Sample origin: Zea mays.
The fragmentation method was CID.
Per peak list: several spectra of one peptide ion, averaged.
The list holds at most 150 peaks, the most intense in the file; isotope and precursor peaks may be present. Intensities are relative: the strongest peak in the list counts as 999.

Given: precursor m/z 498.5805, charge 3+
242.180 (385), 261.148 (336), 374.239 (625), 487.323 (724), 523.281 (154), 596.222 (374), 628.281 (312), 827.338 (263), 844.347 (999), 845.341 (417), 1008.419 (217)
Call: TFHDLDDYLLKN
Est. probability: 90%
Chemical formula: C68H100N16O22
Calculated monoisotopic mass: 1492.7198 Da
Intensity explained: 65%
Residues the ladder does not order: T1-D7, K11-N12
Peak labels:
261.148 y2
374.239 y3
487.323 y4
844.347 b7
845.341 b7 isotope